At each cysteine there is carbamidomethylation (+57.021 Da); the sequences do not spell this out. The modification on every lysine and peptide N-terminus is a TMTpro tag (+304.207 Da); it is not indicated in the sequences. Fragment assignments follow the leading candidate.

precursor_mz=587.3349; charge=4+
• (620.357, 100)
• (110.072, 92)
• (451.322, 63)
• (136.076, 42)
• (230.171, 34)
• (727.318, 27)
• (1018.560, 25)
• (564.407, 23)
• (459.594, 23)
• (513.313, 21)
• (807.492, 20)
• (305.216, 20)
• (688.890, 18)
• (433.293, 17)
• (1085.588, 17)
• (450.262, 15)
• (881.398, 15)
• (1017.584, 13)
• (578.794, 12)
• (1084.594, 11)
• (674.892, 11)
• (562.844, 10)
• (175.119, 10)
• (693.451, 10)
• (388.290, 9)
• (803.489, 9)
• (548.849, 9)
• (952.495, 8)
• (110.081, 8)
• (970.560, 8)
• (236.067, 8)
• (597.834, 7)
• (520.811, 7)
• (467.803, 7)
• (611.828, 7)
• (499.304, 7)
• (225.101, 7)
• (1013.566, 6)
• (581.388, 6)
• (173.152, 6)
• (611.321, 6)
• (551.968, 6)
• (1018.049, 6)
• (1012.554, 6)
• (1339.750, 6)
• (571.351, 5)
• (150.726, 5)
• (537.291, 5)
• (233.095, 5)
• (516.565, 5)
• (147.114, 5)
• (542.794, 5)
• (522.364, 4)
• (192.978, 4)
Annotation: y1 = 451.322, y2 = 564.407, y3 = 693.451, y4 = 807.492, y5 = 970.560, y7(2+) = 611.828, b2(2+) = 433.293, b3(2+) = 513.313, b4(2+) = 562.844, b5(2+) = 620.357, b6(2+) = 688.890, b6(3+) = 459.594, b8(3+) = 551.968, imm H = 110.072, imm Y = 136.076, tag ion = 305.216
Candidate: KQCVDHYNEIK [99%]
Error: +5.2 ppm; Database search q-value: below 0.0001

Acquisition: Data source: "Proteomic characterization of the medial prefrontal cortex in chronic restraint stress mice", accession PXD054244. Organism of origin: Mus musculus. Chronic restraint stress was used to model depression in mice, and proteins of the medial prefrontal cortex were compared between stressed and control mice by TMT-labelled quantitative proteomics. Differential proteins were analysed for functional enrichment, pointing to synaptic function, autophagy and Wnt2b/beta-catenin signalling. Conditions of this sample: material: medial prefrontal cortex. Enzyme: trypsin. Tandem mass spectra were obtained on Orbitrap Fusion Lumos.